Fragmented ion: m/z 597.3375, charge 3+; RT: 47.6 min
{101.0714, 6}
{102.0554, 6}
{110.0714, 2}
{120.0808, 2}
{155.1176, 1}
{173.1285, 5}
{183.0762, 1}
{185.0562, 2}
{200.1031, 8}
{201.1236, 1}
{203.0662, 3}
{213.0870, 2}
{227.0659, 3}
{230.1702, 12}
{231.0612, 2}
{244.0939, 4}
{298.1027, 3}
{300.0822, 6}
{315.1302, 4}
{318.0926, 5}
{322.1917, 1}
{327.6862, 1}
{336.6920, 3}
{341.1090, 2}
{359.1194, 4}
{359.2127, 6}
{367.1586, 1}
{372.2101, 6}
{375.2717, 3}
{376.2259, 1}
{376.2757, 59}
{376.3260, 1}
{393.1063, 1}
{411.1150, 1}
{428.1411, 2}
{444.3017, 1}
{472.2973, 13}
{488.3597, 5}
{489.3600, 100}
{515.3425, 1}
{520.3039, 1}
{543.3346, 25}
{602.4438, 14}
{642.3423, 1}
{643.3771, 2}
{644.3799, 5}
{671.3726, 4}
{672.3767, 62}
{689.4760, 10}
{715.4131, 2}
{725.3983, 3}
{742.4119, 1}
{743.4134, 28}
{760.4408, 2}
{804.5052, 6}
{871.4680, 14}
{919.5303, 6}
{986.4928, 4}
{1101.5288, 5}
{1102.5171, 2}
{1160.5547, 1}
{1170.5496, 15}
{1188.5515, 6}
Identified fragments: 376.2757: y1 +K(tmt), 489.3600: y2 +L, 602.4438: y3 +I, 689.4760: y4 +S, 804.5052: y5 +D, 919.5303: y6 +D, 359.2127: b1 +(tmt)-E, 472.2973: b2 +L, 543.3346: b3 +A, 672.3767: b4 +E, 743.4134: b5 +A, 871.4680: b6 +Q, 986.4928: b7 +D, 1101.5288: b8 +D, 1188.5515: b9 +S, 725.3983: b5-18, 1170.5496: b9-18, 444.3017: a2, 515.3425: a3, 644.3799: a4, 173.1285: SI-28 internal, 185.0562: DS-18 internal, 200.1031: AQ internal, 201.1236: SI internal, 203.0662: DS internal, 231.0612: DD internal, 244.0939: QD internal, 300.0822: DDS-18 internal, 315.1302: AQD internal, 318.0926: DDS internal, 359.1194: QDD internal, 101.0714: imm. Q, 102.0554: imm. E, 230.1702: intact tag
Peptide: (tmt)-ELAEAQDDSILK(tmt)
Posterior probability: 0.99
Not ruled out: none
Formula: C72[13C]8H134N16[15N]2O27; Calculated monoisotopic mass: 1788.9875 Da; Mass error: +1.8 ppm; Explained intensity: 88%; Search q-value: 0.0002

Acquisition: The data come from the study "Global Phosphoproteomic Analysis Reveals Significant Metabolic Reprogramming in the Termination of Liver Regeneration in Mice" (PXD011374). This one is from Mus musculus. The sample: material: liver; extract: phosphopeptides (IMAC enrichment). Proteins were subjected to digestion with trypsin. Instrument and fragmentation method: Q Exactive Plus, HCD.